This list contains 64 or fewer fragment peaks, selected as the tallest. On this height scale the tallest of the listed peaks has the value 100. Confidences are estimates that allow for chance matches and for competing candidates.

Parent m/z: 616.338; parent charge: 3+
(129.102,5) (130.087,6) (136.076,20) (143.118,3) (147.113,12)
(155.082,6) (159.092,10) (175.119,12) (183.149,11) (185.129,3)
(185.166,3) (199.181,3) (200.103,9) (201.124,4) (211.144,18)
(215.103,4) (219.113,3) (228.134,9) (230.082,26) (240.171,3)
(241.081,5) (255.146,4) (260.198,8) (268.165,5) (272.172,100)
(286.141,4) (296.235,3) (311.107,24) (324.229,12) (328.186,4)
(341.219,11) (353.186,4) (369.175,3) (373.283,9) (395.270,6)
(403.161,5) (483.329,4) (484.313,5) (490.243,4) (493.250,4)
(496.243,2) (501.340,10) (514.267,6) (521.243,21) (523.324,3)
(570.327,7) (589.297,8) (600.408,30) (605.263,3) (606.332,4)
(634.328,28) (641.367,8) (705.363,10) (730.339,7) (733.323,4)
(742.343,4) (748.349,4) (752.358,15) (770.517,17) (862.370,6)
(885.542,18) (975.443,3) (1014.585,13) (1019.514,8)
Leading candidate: YM(+15.99)PLIAQEDGIVQLIK (confidence 0.99)
Modifications: oxidation on M2 | Chemical formula: C84H139N19O25S | Calculated mass: 1845.9910 Da | Bond coverage: 12 of 15 | Taxon: Sordaria macrospora | Specificity: one end was not made by the enzyme
Identified fragments: 600.408 = y5, 634.328 = b5, 311.107 = b2, 521.243 = b4, 136.076 = Imm-Y, 885.542 = y8, 770.517 = y7, 1014.585 = y9, 324.229 = int PLI, 147.113 = y1, 341.219 = int IVQ, 705.363 = b6, 501.340 = y4, 373.283 = y3, 641.367 = b6-CH4SO, 260.198 = y2, 570.327 = b5-CH4SO, 130.087 = y1-NH3, 129.102 = y1-H2O, 484.313 = y4-NH3, 493.250 = a4, 606.332 = a5, 483.329 = y4-H2O, 286.141 = int DGI, 523.324 = int PLIAQ

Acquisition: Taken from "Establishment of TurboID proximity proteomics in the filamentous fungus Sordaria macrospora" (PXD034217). Sample source (organism): Sordaria macrospora. Conditions of this sample: material: mycelium; medium: Sordaria Westergaard's medium with 50 nM biotin and 40 mg/L arginine; time: 4 days growth; treatment: biotin boost 10 µM, 30 min; extract: biotin affinity purification (Strep-Tactin). Proteins were subjected to digestion with trypsin. These spectra were measured on Q Exactive HF. Peaks come from MaxQuant's processed lists, in which most multiply charged fragments are given as 1+.